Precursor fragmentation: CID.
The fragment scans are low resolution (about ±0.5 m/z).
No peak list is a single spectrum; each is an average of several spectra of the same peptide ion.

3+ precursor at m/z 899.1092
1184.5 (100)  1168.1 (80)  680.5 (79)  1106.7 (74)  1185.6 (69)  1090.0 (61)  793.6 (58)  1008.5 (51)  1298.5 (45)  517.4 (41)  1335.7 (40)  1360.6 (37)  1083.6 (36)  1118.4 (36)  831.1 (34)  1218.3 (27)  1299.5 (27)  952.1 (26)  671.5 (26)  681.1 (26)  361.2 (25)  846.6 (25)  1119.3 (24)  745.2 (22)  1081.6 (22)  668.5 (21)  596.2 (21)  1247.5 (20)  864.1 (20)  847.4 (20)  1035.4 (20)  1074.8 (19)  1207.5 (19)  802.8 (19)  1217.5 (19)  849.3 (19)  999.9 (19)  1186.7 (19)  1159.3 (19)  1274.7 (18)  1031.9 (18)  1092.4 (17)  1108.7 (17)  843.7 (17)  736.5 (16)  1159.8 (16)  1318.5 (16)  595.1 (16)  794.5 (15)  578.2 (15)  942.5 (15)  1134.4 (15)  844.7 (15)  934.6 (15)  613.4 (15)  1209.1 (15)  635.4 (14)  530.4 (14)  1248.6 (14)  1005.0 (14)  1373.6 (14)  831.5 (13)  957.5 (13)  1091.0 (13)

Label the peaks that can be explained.
361.2 [y3], 517.4 [y5], 680.5 [y6], 793.6 [y7], 1335.7 [y12], 668.5 [y12(2+)], 1083.6 [y20(2+)], 1184.5 [y22(2+)], 530.4 [b5], 1134.4 [b11], 1247.5 [b12], 1360.6 [b13], 681.1 [b13(2+)], 802.8 [b15(2+)], 831.1 [b16(2+)], 952.1 [b18(2+)], 1008.5 [b19(2+)], 1090.0 [b20(2+)], 1118.4 [b21(2+)], 1168.1 [b22(2+)], 1217.5 [b23(2+)], 736.5 [b14-H2O(2+)], 1159.3 [b22-H2O(2+)], 1035.4 [y19(2+) or y9], 794.5 [y7 13C], 1248.6 [b12 13C]

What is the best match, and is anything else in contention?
{"QSLSNPTDSGM[Oxidation]LIENGEIIYGVVDK": 0.98}